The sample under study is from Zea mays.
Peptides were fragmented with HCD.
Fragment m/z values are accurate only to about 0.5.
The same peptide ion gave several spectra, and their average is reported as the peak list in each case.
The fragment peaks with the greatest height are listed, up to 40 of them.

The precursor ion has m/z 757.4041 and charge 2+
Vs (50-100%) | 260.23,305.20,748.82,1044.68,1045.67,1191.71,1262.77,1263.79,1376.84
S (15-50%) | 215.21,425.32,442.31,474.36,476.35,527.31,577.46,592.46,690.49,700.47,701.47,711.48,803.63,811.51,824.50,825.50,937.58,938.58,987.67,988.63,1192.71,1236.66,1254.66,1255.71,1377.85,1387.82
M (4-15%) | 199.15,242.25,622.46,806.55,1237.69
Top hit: HNAFGPSLLTSEIK
Confidence: confident
PTMs: none
Elemental formula: C68H108N18O21
Calculated mass: 1512.7936 Da
Order not shown by the fragments: P6-S7, S11-E12, I13-K14
Peak annotations: 242.25 -> y2-H2O, 260.23 -> y2, 305.20 -> b3-H2O, 442.31 -> a4, 476.35 -> y4, 527.31 -> b5, 577.46 -> y5, 690.49 -> y6, 711.48 -> b7, 748.82 -> p-H2O++, 803.63 -> y7, 806.55 -> b8-H2O, 824.50 -> b8, 825.50 -> b8 M+1, 937.58 -> b9, 938.58 -> b9 M+1, 987.67 -> y9, 988.63 -> y9 M+1, 1044.68 -> y10, 1045.67 -> y10 M+1, 1191.71 -> y11, 1192.71 -> y11 M+1, 1236.66 -> b12-H2O, 1254.66 -> b12, 1255.71 -> b12 M+1, 1262.77 -> y12, 1263.79 -> y12 M+1, 1376.84 -> y13, 1377.85 -> y13 M+1